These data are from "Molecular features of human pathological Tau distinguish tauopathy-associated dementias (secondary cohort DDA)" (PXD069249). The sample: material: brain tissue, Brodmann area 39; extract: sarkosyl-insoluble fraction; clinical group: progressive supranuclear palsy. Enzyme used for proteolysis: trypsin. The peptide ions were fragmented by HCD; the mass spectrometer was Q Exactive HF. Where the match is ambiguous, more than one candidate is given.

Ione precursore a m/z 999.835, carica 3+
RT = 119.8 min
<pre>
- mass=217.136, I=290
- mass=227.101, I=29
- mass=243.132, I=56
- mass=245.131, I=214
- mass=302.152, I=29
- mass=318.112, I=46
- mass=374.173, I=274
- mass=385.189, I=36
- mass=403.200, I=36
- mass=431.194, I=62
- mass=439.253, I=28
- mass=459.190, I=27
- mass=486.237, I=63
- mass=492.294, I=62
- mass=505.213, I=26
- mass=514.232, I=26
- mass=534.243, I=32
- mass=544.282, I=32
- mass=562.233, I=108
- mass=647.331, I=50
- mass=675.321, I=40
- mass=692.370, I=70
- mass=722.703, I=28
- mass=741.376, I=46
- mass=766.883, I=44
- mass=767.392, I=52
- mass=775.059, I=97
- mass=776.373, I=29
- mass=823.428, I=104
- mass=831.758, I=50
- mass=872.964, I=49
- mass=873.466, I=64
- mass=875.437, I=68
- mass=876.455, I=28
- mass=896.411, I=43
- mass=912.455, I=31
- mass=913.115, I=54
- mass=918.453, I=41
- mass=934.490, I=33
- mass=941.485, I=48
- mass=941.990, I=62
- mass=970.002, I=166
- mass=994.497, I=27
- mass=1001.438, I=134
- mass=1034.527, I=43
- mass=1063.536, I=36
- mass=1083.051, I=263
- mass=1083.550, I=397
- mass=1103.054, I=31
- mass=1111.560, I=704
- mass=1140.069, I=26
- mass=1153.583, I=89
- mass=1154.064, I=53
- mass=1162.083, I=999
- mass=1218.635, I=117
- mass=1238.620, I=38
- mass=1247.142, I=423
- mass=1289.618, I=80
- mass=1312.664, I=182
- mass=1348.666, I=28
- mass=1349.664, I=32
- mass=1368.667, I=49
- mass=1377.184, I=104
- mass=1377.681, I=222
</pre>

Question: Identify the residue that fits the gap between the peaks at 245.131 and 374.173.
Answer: gap=129.042; residue=glutamate (E); residue mass=129.043

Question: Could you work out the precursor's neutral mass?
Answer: It is 2996.483 Da, since (m/z − 1.00728) × 3 gives that value.

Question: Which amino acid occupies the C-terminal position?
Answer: Arginine, R.

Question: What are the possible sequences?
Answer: MLEMGITGPEGHVLSRPEELEAEAVFR
Reliability: confident, 99%

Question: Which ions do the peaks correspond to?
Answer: {"y4": 492.294, "y6": 692.370, "y8": 934.490, "y9": 1063.536, "y11": 1289.618, "y13++": 766.883, "y14++": 823.428, "y15++": 872.964, "y16++": 941.485, "y17++": 970.002, "y18++": 1034.527, "y19++": 1083.051, "y20++": 1111.560, "y21++": 1162.083, "y22++": 1218.635, "y23++": 1247.142, "y24++": 1312.664, "y24+++": 875.437, "y25++": 1377.184, "y25+++": 918.453, "b2": 245.131, "b3": 374.173, "b4": 505.213, "b5": 562.233, "b6": 675.321, "b7": 776.373, "b21++": 1153.583, "y20-NH3++": 1103.054, "y23-NH3++": 1238.620, "y25-NH3++": 1368.667, "a2": 217.136, "a5": 534.243, "internal-PE": 227.101, "internal-LE": 243.132, "internal-MGI": 302.152, "internal-EMG": 318.112, "internal-MGIT": 403.200, "internal-LEMG": 431.194, "y15++ isotope": 873.466, "y16++ isotope": 941.990, "y19++ isotope": 1083.550, "y25++ isotope": 1377.681}